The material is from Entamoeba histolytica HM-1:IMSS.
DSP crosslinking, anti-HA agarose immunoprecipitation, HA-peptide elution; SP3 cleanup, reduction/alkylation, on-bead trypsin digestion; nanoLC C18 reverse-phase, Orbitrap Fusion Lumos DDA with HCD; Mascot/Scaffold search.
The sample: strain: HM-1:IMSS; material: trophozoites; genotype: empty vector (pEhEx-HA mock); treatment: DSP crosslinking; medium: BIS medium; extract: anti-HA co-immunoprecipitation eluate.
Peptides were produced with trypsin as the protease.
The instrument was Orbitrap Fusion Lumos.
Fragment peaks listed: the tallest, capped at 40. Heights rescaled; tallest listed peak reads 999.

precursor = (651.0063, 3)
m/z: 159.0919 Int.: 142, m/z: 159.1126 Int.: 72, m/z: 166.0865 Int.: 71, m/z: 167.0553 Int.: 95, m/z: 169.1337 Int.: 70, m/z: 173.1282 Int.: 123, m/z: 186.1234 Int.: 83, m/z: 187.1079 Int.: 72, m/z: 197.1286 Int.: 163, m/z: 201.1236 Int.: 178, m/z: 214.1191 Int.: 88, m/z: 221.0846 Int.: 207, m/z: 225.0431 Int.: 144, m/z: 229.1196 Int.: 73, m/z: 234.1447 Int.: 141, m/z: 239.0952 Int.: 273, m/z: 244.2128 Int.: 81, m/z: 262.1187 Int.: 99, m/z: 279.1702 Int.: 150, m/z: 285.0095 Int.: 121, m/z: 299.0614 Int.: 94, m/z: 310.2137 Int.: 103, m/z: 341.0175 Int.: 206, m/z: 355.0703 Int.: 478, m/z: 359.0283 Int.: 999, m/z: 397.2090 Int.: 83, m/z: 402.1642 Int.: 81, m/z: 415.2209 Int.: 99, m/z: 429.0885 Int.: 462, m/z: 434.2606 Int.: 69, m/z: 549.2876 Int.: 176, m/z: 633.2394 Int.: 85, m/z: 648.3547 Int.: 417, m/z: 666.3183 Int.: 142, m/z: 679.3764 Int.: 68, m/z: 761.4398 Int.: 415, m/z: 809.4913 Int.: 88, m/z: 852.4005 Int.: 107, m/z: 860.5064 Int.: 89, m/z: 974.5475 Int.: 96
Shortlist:
1) TGENVESIFNVLVDSISK (confidence 90%)
Modifications: none; Molecular formula: C85H139N21O31; Calculated mass: 1949.9946 Da; Mass error: +1.3 ppm; Explained intensity: 23%; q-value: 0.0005; Source protein: Rab family GTPase (EHI_045550, A0A8U0WPN9); Protein positions: 159-176; Neutral mass: 1949.997 Da
Assignments:
y2: 234.14
b4: 402.16
internal LVDS: 415.22
y4: 434.26
y5: 549.29
y6: 648.35
y7: 761.44
y8: 860.51
y9: 974.55